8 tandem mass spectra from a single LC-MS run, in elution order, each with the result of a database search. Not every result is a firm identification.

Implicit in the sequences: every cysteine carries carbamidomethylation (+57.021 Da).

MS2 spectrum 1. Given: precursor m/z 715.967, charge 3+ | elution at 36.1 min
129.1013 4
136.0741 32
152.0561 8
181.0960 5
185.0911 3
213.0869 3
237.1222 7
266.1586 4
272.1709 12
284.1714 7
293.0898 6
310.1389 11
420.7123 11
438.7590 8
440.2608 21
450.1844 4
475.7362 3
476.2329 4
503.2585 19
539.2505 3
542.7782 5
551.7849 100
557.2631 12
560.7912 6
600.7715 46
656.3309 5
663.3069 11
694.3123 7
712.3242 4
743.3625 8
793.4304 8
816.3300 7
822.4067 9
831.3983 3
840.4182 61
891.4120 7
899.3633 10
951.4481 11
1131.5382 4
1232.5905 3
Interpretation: AGSSGNS[Phospho]CITYQPSVSGEHK (30%); else AGSS[Phospho]GNSCITYQPSVSGEHK (30%); else AGS[Phospho]SGNSCITYQPSVSGEHK (25%)
Positional isomers that this scan does not fully resolve.
Assigned peaks (first sequence): 284.1714 = y2, 557.2631 = y5, 656.3309 = y6, 743.3625 = y7, 840.4182 = y8, 420.7123 = y8++, 1131.5382 = y10, 1232.5905 = y11, 129.1013 = y1-H2O, 266.1586 = y2-H2O, 539.2505 = y5-H2O, 822.4067 = y8-H2O, 951.4481 = y9-NH3, 475.7362 = y9-H2O++, 476.2329 = y9-NH3++, 816.3300 = b9-H3PO4, 136.0741 = immonium Y

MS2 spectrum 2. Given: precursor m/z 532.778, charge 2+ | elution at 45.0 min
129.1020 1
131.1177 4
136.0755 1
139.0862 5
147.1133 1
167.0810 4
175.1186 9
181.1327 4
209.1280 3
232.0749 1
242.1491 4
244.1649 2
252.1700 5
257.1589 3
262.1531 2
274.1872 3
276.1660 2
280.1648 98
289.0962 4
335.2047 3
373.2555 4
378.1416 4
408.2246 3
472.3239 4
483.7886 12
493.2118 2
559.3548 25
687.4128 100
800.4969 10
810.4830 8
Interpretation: S[Phospho]PLQSVVVR (99%)
Modified residues: phosphorylation on S1 | Monoisotopic mass: 1063.5427 Da
Assigned peaks: 175.1186 = y1, 274.1872 = y2, 373.2555 = y3, 472.3239 = y4, 559.3548 = y5, 687.4128 = y6, 800.4969 = y7, 378.1416 = b3, 257.1589 = y2-NH3, 335.2047 = y6-H2O++, 167.0810 = b2-H3PO4, 280.1648 = b3-H3PO4, 408.2246 = b4-H3PO4, 483.7886 = parent-H3PO4++, 242.1491 = internal LQ

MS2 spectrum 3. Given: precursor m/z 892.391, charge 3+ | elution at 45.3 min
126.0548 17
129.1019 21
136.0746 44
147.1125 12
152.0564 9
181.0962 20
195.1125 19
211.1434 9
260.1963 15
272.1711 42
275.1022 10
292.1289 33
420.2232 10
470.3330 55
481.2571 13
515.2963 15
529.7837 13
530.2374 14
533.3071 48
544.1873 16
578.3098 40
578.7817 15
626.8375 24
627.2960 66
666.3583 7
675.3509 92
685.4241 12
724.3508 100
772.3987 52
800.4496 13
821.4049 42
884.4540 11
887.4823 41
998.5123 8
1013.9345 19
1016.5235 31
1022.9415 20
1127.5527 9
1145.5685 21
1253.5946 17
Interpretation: YQKLPSDEDES[Phospho]GTEESDNTPLLK (50%); else YQKLPS[Phospho]DEDESGTEESDNTPLLK (40%)
Positional isomers that this scan does not fully resolve.
Assigned peaks (first sequence): 147.1125 = y1, 260.1963 = y2, 470.3330 = y4, 685.4241 = y6, 800.4496 = y7, 887.4823 = y8, 1016.5235 = y9, 1145.5685 = y10, 292.1289 = b2, 420.2232 = b3, 533.3071 = b4, 129.1019 = y1-H2O, 998.5123 = y9-H2O, 1127.5527 = y10-H2O, 1022.9415 = y19-H3PO4++, 275.1022 = b2-NH3, 515.2963 = b4-H2O, 530.2374 = b9-NH3++, 544.1873 = internal PSDED, 136.0746 = immonium Y

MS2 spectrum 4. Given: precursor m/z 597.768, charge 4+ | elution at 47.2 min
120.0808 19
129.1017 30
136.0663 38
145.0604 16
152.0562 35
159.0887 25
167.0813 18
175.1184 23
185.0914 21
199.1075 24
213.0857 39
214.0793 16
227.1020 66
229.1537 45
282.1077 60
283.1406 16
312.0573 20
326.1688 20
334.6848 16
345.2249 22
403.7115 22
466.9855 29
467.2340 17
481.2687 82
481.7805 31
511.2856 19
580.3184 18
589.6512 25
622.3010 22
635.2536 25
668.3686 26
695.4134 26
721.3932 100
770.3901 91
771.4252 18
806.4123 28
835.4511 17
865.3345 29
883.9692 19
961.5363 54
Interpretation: SGS[Phospho]PDPEVPSRAS[Phospho]PPVWHAVR (75%); else SGS[Phospho]PDPEVPS[Phospho]RASPPVWHAVR (10%)
Positional isomers that this scan does not fully resolve.
Assigned peaks (first sequence): 175.1184 = y1, 345.2249 = y3, 668.3686 = y5, 334.6848 = y5++, 961.5363 = y8, 481.2687 = y8++, 770.3901 = y13++, 622.3010 = y16+++, 145.0604 = b2, 312.0573 = b3, 326.1688 = y5-NH3++, 721.3932 = y13-H3PO4++, 835.4511 = y15-H3PO4++, 883.9692 = y16-H3PO4++, 214.0793 = b3-H3PO4, 167.0813 = internal PS-H2O, 185.0914 = internal PS, 199.1075 = internal PE-CO, 213.0857 = internal PD, 227.1020 = internal PE, 159.0887 = immonium W

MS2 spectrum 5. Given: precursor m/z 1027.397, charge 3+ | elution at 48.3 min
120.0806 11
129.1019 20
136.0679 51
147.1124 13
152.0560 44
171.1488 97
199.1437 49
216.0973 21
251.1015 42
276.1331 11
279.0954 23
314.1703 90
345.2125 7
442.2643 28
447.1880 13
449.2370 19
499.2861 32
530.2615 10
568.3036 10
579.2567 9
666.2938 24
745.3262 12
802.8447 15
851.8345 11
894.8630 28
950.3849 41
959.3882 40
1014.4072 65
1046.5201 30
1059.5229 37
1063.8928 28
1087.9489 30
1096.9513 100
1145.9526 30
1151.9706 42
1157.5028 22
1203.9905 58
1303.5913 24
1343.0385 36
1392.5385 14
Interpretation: VVDYSQFQES[Phospho]DDADEDYGRDS[Phospho]GPPTK (70%); else VVDYS[Phospho]QFQESDDADEDYGRDS[Phospho]GPPTK (15%); else VVDY[Phospho]SQFQESDDADEDYGRDS[Phospho]GPPTK (5%)
Positional isomers that this scan does not fully resolve.
Assigned peaks (first sequence): 147.1124 = y1, 345.2125 = y3, 442.2643 = y4, 499.2861 = y5, 1157.5028 = y10, 579.2567 = y10++, 851.8345 = y15++, 199.1437 = b2, 314.1703 = b3, 129.1019 = y1-H2O, 568.3036 = y6-H3PO4, 1059.5229 = y10-H3PO4, 530.2615 = y10-H3PO4++, 1303.5913 = y12-H3PO4, 745.3262 = y14-H3PO4++, 802.8447 = y15-H3PO4++, 1392.5385 = y24-H3PO4++, 171.1488 = a2, 216.0973 = internal SQ, 251.1015 = internal YS, 276.1331 = internal QF, 279.0954 = internal DY, 120.0806 = immonium F

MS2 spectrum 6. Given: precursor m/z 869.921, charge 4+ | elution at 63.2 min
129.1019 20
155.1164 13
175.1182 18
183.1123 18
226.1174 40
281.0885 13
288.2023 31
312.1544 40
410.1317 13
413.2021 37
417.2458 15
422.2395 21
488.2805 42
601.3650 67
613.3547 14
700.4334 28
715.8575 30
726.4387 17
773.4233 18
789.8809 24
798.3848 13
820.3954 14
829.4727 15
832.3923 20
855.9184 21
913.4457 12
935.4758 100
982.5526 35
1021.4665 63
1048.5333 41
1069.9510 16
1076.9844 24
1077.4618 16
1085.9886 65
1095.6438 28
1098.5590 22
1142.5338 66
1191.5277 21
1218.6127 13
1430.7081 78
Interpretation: IKEELIAQGLLESEDRPAEDS[Phospho]EDEVLAELR (95%); else IKEELIAQGLLES[Phospho]EDRPAEDSEDEVLAELR (5%)
Positional isomers that this scan does not fully resolve.
Modified residues: phosphorylation on S21 | Monoisotopic mass: 3475.6607 Da
Assigned peaks (first sequence): 175.1182 = y1, 288.2023 = y2, 417.2458 = y3, 488.2805 = y4, 601.3650 = y5, 700.4334 = y6, 829.4727 = y7, 1191.5277 = y20++, 613.3547 = b5, 726.4387 = b6, 982.5526 = b9, 1095.6438 = b10, 855.9184 = y15-H3PO4++, 1021.4665 = y18-H3PO4++, 1085.9886 = y19-H3PO4++, 1142.5338 = y20-H3PO4++

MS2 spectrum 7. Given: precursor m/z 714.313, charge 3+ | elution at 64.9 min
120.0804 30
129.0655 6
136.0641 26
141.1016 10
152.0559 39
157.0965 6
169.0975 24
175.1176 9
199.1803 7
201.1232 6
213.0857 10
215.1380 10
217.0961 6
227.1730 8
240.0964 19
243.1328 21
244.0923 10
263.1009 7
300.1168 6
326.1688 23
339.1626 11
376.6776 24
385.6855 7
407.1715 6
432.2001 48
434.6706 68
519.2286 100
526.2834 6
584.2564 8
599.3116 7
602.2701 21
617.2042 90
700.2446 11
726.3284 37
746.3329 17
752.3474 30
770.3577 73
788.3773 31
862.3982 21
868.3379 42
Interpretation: FDSPDLLLEAGDPAT[Phospho]SPCR (60%); else FDSPDLLLEAGDPATS[Phospho]PCR (30%)
Positional isomers that this scan does not fully resolve.
Assigned peaks (first sequence): 175.1176 = y1, 432.2001 = y3, 519.2286 = y4, 700.2446 = y5, 868.3379 = y7, 434.6706 = y7++, 263.1009 = b2, 788.3773 = b7, 602.2701 = y5-H3PO4, 385.6855 = y7-H3PO4++, 129.0655 = internal AG, 141.1016 = internal PA-CO, 169.0975 = internal PA, 199.1803 = internal LL-CO, 213.0857 = internal PD, 215.1380 = internal LE-CO, 227.1730 = internal LL, 243.1328 = internal LE, 244.0923 = internal AGD, 300.1168 = internal DSP, 326.1688 = internal PDL, 120.0804 = immonium F

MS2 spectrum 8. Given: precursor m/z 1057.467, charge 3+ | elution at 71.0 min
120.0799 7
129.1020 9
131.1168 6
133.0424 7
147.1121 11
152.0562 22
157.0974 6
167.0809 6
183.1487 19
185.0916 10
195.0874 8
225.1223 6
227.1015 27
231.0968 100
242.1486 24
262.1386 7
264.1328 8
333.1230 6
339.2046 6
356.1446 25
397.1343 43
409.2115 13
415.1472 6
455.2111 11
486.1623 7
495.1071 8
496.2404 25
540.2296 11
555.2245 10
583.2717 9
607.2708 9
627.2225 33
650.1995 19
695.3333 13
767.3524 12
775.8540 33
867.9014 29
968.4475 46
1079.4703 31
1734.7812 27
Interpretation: LQPLPS[Phospho]CEVCATPSPEEVQSWAQSFDK (50%); else LQPLPSCEVCAT[Phospho]PSPEEVQSWAQSFDK (40%)
Positional isomers that this scan does not fully resolve.
Assigned peaks (first sequence): 147.1121 = y1, 262.1386 = y2, 409.2115 = y3, 496.2404 = y4, 695.3333 = y6, 968.4475 = y8, 775.8540 = y13++, 1734.7812 = y15, 867.9014 = y15++, 242.1486 = b2, 339.2046 = b3, 129.1020 = y1-H2O, 607.2708 = y5-NH3, 1079.4703 = y9-NH3, 767.3524 = y13-NH3++, 225.1223 = b2-NH3, 157.0974 = internal PS-CO, 167.0809 = internal PS-H2O, 185.0916 = internal PS, 227.1015 = internal PE, 333.1230 = internal CAT, 356.1446 = internal PEE, 455.2111 = internal PEEV, 540.2296 = internal PSPEE, 583.2717 = internal PEEVQ, 120.0799 = immonium F, 133.0424 = immonium C(cam)

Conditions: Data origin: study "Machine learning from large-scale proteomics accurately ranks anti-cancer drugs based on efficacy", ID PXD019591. Species of origin: Homo sapiens. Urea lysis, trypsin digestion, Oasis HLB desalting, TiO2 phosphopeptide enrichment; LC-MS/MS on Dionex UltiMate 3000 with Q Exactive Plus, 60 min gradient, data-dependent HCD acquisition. Conditions of this sample: material: cancer cell line. The proteins had been digested by trypsin. Measurements were performed with Q Exactive Plus as the instrument.